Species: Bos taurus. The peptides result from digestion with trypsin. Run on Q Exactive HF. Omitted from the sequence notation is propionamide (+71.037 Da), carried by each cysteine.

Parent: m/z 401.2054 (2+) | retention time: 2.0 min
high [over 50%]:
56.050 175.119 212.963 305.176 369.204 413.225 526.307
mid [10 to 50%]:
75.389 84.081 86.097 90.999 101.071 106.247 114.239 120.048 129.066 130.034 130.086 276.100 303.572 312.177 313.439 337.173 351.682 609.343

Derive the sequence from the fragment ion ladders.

The precursor's neutral mass is 800.396 Da, given m/z 401.2054 and charge 2+.

y ions: C-terminus first, starting mass water plus a proton (19.018):
y1 175.119: +156.101 = R
y2 312.177: +137.058 = H
y3 413.225: +101.048 = T
y4 526.307: +113.082 = L/I
What is left from the last y ion to MH+: 275.10 = a gap that fits C(+71.04) + T, or M(+15.99) + Q (order open)

The b-ion series, read from the N-terminus, with a start of 1.007 (one proton):
b ion 129.066: +128.059 = a gap that fits Q, or A + G (order open)
b ion 276.100: +147.034 = M(+15.99)

That gives (128.059 Da)M(+15.99)LTHR; these steps do not settle the rest. Each L may be isoleucine.

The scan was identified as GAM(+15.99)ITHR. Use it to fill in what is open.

The gap of 128.059 is GA, calculated 128.059.
Total: 800.396 Da calculated, 800.396 Da from the precursor.

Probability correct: 99%
Assignments: 86.097 imm L/I | 101.071 a2 | 129.066 b2 | 175.119 y1 | 276.100 b3 | 305.176 y5-CH4SO^2 | 312.177 y2 | 337.173 y5^2 | 369.204 parent-CH4SO^2 | 413.225 y3 | 526.307 y4 | 609.343 y5-CH4SO